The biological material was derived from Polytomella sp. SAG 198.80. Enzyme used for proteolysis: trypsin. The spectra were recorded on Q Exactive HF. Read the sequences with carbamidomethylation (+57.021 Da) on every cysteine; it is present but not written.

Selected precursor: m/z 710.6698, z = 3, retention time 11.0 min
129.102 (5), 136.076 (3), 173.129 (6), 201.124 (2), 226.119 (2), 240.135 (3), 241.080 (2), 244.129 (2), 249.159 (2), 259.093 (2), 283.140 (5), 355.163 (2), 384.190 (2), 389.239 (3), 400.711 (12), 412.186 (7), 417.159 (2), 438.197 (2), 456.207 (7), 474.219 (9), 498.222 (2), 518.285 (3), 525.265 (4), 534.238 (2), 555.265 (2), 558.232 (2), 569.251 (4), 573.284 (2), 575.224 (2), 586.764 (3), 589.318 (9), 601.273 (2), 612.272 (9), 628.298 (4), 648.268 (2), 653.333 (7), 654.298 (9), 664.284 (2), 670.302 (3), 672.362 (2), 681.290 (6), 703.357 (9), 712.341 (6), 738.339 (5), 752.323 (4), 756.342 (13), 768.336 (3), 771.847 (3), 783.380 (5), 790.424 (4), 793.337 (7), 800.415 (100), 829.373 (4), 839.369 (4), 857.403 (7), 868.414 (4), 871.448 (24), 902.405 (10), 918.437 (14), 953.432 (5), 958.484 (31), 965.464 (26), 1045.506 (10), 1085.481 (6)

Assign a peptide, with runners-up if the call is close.
KDETPGQTGGNSSAPNAEIEK, 0.99

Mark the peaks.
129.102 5 y1-H2O
136.076 3 unknown
173.129 6 unknown
201.124 2 unknown
226.119 2 b2-H2O
240.135 3 unknown
241.080 2 unknown
244.129 2 b2
249.159 2 unknown
259.093 2 unknown
283.140 5 internal PGQ
355.163 2 b3-H2O
384.190 2 internal TPGQ
389.239 3 y3
400.711 12 y7²⁺
412.186 7 unknown
417.159 2 unknown
438.197 2 unknown
456.207 7 b4-H2O
474.219 9 b4
498.222 2 unknown
518.285 3 y4
525.265 4 internal PNAEI
534.238 2 b11-H2O²⁺
555.265 2 unknown
558.232 2 unknown
569.251 4 unknown
573.284 2 unknown
575.224 2 unknown
586.764 3 b12²⁺
589.318 9 y5
601.273 2 unknown
612.272 9 unknown
628.298 4 b6
648.268 2 unknown
653.333 7 unknown
654.298 9 unknown
664.284 2 unknown
670.302 3 unknown
672.362 2 unknown
681.290 6 unknown
703.357 9 y6
712.341 6 unknown
738.339 5 b7-H2O
752.323 4 unknown
756.342 13 b7
768.336 3 unknown
771.847 3 y16-NH3²⁺
783.380 5 y7-NH3
790.424 4 unknown
793.337 7 unknown
800.415 100 y7
829.373 4 unknown
839.369 4 unknown
857.403 7 b8
868.414 4 unknown
871.448 24 y8
902.405 10 unknown
918.437 14 unknown
953.432 5 b10-H2O
958.484 31 y9
965.464 26 unknown
1045.506 10 y10
1085.481 6 b11

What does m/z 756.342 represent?
Peak at m/z 756.342, assigned b7: the first 7 residues (KDETPGQ), charge 1+.